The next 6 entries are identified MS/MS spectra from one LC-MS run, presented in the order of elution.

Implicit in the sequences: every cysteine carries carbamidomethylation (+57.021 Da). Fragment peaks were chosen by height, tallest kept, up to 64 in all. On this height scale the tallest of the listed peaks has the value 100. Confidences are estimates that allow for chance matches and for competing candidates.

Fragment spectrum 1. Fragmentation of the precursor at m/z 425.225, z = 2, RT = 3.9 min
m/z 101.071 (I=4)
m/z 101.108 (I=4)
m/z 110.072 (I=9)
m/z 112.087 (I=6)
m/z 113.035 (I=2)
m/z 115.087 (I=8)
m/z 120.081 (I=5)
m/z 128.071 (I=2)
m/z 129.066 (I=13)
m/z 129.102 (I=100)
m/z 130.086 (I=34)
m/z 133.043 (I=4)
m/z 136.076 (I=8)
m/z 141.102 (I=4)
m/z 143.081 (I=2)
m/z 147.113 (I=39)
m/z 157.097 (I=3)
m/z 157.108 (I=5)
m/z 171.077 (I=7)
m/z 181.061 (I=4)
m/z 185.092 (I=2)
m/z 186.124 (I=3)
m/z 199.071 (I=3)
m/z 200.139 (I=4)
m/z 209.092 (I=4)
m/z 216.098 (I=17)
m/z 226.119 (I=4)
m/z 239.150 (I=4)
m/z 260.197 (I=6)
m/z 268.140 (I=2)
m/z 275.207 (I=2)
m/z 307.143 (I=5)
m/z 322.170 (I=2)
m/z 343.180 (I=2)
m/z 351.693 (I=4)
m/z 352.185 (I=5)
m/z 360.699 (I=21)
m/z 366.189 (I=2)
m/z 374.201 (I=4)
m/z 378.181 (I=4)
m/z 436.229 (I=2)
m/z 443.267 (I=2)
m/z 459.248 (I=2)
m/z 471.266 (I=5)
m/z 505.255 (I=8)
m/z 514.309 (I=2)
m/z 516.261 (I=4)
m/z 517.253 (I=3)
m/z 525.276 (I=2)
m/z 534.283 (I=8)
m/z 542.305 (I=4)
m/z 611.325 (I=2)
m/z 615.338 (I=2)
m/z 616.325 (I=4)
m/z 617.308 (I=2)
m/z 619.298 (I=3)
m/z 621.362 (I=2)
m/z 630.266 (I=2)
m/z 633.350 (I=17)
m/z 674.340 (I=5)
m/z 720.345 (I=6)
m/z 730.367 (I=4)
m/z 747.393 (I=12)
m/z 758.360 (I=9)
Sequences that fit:
* TNVRACK selected as M+1, near certain, 99%
Mods: only the fixed ones | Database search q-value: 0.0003 | Residues the ladder does not order: none
Fragment annotation: imm. K at 101.11, imm. R-17 at 112.09, y1-18 at 129.10, y1-17 at 130.09, imm. C(cam) at 133.04, y1 at 147.11, b2-17 at 199.07, b2 at 216.10, y2 at 307.14, y6(2+) at 374.20, y3 at 378.18, b4 at 471.27, a5 at 514.31, y4-17 at 517.25, b5-17 at 525.28, y4 at 534.28, b5 at 542.31, y5-17 at 616.33, y5 at 633.35, y6-17 at 730.37, y6 at 747.39

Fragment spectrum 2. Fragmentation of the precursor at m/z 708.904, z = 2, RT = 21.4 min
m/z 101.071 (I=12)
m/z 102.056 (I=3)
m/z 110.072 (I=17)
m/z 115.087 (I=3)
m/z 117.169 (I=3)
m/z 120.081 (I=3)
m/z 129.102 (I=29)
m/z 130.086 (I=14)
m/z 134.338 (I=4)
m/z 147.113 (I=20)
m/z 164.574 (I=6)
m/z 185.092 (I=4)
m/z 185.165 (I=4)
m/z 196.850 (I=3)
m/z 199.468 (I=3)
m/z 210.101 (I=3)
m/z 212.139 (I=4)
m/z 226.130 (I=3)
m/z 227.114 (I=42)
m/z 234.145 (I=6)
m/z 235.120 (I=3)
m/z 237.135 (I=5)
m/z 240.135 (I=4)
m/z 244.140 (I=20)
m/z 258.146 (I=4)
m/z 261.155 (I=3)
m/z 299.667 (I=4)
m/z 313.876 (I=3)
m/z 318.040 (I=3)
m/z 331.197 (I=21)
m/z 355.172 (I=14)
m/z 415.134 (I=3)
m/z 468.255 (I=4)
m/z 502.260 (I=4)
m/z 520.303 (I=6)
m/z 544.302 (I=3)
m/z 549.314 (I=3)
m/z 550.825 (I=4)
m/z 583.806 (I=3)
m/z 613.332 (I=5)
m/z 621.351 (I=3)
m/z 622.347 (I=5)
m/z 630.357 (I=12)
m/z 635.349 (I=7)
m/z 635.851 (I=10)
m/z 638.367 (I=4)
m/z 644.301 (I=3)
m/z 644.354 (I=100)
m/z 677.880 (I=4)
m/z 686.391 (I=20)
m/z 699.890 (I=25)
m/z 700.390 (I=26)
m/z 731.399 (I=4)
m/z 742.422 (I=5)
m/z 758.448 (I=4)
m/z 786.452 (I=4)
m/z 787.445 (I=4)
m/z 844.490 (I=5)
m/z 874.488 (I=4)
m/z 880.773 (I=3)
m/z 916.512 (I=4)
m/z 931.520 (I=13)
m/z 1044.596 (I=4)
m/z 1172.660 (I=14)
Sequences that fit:
* SRQLSLTPRTEK selected as M+1, near certain, 99%
Mods: none | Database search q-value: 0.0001 | Residues the ladder does not order: S1-R2, P8-R9, T10-E11
Fragment annotation: imm. Q at 101.07, imm. E at 102.06, y1-18 at 129.10, y1-17 at 130.09, y1 at 147.11, b2-18 at 226.13, b2-17 at 227.11, b2 at 244.14, y2-18 at 258.15, b3-17 at 355.17, b4-17 at 468.26, b9(2+) at 520.30, y5-17 at 613.33, y5 at 630.36, b11(2+) at 635.35, b11(2+) M+1 at 635.85, p-17(2+) at 699.89, p-17(2+) M+1 at 700.39, y6 at 731.40, a7 at 758.45, b7 at 786.45, y7 at 844.49, y8 at 931.52, y9 at 1044.60, y10 at 1172.66

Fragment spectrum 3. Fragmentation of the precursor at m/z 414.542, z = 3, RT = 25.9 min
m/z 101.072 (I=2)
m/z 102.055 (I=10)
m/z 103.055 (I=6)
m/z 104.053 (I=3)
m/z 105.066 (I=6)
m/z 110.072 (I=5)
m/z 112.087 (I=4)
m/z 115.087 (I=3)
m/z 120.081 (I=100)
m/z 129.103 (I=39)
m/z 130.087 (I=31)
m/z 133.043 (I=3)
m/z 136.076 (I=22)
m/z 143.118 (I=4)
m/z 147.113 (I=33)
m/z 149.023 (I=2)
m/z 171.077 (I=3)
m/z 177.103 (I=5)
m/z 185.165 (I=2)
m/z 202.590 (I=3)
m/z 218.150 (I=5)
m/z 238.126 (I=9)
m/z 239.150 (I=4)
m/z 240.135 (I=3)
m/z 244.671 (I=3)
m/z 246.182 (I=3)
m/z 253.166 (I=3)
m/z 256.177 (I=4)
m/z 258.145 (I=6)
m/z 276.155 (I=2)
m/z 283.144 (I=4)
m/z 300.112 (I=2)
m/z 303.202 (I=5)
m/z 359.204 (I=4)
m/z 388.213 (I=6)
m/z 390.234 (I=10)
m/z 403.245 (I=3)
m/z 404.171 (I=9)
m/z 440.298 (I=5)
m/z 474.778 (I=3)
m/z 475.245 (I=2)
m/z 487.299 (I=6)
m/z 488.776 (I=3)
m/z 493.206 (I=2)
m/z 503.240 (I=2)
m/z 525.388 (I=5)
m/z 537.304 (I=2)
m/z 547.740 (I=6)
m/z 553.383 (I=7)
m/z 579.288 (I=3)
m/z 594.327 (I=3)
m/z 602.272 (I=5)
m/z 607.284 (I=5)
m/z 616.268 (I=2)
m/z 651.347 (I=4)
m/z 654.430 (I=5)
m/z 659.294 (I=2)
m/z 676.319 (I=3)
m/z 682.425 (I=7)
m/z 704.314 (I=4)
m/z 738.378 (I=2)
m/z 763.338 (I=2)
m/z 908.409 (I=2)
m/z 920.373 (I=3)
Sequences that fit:
* SCRVSGGFSGVK selected as M+1, near certain, 99%
Mods: only the fixed ones | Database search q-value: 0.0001 | Residues the ladder does not order: S1-R3
Fragment annotation: imm. R-17 at 112.09, imm. F at 120.08, y1-18 at 129.10, y1-17 at 130.09, imm. C(cam) at 133.04, y1 at 147.11, b3(2+) at 202.59, y2 at 246.18, int(RV) at 256.18, y3 at 303.20, y4 at 390.23, b3 at 404.17, a4 at 475.25, b4 at 503.24, y5 at 537.30, y6 at 594.33, y7 at 651.35, a7 at 676.32, b7 at 704.31, y8 at 738.38

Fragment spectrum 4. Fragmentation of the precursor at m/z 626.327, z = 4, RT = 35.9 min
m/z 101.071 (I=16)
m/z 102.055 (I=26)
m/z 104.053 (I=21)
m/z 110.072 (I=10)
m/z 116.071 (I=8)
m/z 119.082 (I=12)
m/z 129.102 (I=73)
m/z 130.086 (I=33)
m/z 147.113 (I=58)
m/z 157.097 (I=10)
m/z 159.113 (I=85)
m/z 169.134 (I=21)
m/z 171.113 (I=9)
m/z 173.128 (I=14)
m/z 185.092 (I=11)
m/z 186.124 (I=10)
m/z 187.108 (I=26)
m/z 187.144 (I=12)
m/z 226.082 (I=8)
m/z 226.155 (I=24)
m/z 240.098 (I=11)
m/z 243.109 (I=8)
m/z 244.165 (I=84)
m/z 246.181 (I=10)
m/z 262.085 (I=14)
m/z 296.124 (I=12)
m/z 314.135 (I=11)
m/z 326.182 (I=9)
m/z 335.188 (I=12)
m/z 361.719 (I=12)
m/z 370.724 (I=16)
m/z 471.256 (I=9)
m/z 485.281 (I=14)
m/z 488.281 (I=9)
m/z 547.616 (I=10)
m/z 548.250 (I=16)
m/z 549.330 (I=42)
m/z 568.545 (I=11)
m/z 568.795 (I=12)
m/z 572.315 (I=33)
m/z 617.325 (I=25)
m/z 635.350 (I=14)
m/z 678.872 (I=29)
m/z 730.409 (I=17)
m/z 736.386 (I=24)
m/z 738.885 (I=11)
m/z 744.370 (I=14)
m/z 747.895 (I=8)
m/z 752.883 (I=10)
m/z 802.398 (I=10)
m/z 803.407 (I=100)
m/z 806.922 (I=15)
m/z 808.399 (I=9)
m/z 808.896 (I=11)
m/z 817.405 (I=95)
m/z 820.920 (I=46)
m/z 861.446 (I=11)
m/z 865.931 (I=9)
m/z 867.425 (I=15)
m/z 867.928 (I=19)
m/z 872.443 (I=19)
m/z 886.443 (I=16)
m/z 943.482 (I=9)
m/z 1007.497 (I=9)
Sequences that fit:
* EARSKPVTSRPQSSEMLEQNVK selected as M+1, very likely, 90%
Mods: none | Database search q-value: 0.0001 | Residues the ladder does not order: E1-K5, T8-E15, Q19-N20
Fragment annotation: imm. Q at 101.07, a1 at 102.06, imm. M at 104.05, y1-18 at 129.10, y1-17 at 130.09, y1 at 147.11, y2 at 246.18, b6-18(2+) at 326.18, b6(2+) at 335.19, y4-17 at 471.26, y4 at 488.28, b15(3+) at 547.62, b5 at 572.32, y5 at 617.33, y6 at 730.41, b15(2+) at 820.92, y7 at 861.45, y15(2+) at 867.43, y15(2+) M+1 at 867.93, b16(2+) at 886.44, b18(2+) at 1007.50

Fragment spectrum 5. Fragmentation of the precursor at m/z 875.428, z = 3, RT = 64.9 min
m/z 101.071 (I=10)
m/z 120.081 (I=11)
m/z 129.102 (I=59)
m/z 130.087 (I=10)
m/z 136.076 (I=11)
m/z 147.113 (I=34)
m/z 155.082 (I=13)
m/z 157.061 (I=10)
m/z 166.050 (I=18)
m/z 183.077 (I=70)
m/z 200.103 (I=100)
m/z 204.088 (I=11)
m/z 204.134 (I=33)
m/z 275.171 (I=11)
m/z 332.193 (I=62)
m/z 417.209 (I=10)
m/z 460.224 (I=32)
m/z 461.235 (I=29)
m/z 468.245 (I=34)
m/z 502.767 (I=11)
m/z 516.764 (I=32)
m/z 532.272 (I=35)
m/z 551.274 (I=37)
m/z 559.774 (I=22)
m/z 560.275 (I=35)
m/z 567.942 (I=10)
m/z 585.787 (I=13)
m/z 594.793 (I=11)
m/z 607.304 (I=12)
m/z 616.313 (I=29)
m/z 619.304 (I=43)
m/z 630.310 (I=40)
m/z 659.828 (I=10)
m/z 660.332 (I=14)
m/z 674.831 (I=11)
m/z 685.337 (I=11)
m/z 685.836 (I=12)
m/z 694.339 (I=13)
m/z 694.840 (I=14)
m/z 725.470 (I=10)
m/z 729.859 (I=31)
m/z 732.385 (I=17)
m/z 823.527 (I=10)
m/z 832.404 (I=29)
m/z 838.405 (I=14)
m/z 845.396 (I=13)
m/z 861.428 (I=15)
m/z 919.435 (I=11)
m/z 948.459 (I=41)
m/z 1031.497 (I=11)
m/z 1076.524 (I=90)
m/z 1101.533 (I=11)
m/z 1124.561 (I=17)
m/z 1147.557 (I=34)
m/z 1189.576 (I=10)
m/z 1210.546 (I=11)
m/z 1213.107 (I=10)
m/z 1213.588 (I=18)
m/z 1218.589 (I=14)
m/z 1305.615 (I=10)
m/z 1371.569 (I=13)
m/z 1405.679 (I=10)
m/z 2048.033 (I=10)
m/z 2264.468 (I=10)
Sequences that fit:
* AQPAHRSPADSLSSAAGASELSAEGAGK selected as M+1, near certain, 99%
Mods: none | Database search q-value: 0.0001 | Residues the ladder does not order: A1-Q2, P3-D10, G17-A18
Fragment annotation: imm. Q at 101.07, y1-18 at 129.10, y1-17 at 130.09, y1 at 147.11, b2-17 at 183.08, b2 at 200.10, y2 at 204.13, y3 at 275.17, y4 at 332.19, y5 at 461.24, y6 at 532.27, b11(2+) at 559.77, b11(2+) M+1 at 560.28, b12-18(2+) at 607.30, b12(2+) at 616.31, y7 at 619.30, b13(2+) at 659.83, b13(2+) M+1 at 660.33, b14-18(2+) at 694.34, b14-18(2+) M+1 at 694.84, b15-18(2+) at 729.86, y8 at 732.39, b18(2+) at 838.41, y19-18(2+) at 845.40, y9 at 861.43, y10 at 948.46, b10 at 1031.50, y12 at 1076.52, y13 at 1147.56, y14 at 1218.59, y15 at 1305.62, b14 at 1405.68

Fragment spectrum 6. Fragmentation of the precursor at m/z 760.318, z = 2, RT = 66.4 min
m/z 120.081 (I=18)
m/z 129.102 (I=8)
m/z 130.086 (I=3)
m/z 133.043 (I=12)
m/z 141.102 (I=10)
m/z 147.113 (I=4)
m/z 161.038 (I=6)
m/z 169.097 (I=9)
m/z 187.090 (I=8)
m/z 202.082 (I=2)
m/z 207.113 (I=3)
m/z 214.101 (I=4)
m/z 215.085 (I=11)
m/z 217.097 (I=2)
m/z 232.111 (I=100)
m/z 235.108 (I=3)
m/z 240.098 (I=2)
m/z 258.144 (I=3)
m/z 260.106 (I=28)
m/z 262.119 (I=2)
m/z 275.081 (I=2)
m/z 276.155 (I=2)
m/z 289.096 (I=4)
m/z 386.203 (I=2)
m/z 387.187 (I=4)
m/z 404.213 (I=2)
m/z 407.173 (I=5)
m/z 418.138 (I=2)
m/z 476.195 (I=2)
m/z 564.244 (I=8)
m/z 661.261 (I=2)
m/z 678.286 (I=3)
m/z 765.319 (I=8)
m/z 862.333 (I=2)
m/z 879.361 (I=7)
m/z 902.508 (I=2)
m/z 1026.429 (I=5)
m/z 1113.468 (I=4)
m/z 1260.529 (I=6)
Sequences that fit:
* CVFSFNSNCQEK, near certain, 99%
Mods: only the fixed ones | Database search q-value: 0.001 | Residues the ladder does not order: C1-V2
Fragment annotation: imm. F at 120.08, y1-18 at 129.10, y1-17 at 130.09, a1 at 133.04, y1 at 147.11, int(NS) at 202.08, int(FS-28) at 207.11, int(FS-18) at 217.10, a2 at 232.11, int(FS) at 235.11, y2-18 at 258.14, b2 at 260.11, int(FN) at 262.12, int(NC) at 275.08, y2 at 276.16, int(CQ) at 289.10, y3-18 at 386.20, y3-17 at 387.19, y3 at 404.21, b3 at 407.17, int(CQE) at 418.14, b4-18 at 476.20, y4 at 564.24, y5-17 at 661.26, y5 at 678.29, y6 at 765.32, y7-17 at 862.33, y7 at 879.36, y8 at 1026.43, y9 at 1113.47, y10 at 1260.53

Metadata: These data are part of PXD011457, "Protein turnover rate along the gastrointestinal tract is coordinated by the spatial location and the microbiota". The sample originates from Mus musculus. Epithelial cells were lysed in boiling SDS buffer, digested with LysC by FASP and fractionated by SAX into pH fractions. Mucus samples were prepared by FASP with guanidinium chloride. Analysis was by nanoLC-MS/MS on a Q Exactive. Sample conditions: fraction: SAX fraction pH 11. For these spectra the fragmentation method was HCD.